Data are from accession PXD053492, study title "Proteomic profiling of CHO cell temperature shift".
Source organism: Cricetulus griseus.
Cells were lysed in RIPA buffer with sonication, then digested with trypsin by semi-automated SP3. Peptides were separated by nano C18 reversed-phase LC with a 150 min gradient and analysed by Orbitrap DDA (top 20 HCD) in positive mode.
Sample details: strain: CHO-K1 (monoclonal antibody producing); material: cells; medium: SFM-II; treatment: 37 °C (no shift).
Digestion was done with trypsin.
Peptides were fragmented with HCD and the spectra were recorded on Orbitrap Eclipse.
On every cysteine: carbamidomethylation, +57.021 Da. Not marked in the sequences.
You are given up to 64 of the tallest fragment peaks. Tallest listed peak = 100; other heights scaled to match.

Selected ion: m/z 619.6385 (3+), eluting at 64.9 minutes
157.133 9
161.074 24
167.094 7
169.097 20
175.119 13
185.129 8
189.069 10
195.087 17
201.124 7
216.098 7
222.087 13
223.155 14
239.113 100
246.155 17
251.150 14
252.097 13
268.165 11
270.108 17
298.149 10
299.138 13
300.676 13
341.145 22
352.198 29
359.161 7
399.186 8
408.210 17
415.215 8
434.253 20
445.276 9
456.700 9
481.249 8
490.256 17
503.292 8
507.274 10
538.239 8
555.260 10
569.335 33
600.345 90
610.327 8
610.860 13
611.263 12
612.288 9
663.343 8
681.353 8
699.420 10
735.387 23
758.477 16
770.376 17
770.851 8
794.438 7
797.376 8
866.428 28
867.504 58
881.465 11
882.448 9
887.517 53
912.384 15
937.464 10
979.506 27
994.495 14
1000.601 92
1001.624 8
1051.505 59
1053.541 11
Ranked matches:
  (+42.01)-ASSAQSGGSSGAPAVPTVQR [90%]
PTMs: acetylation on the N-terminus | Elemental formula: C75H125N25O30 | Calculated monoisotopic mass: 1855.9024 Da | Cleavages seen: 5 of 19 | Protein match: Staphylococcal nuclease domain-containing protein (Snd1, A0A9J7JA06) | Location: 2-21 | Precursor neutral mass: 1855.894 Da | Order not shown by the fragments: A1-A12, P13-A14, T17-Q19
Fragment matches:
600.345: y5
867.504: y8
341.145: b4-H2O
434.253: y8^2
270.108: b3-H2O
300.676: y5^2
175.119: y1
268.165: int(PAV)
699.420: y6
503.292: y4
216.098: int(SGA)
Probably mixed in: THIETVINALK [z=2] - b2 239.113, b3 352.198, y4 445.276, b6 681.353, y7 758.477, b7 794.438, y8 887.517, y9 1000.601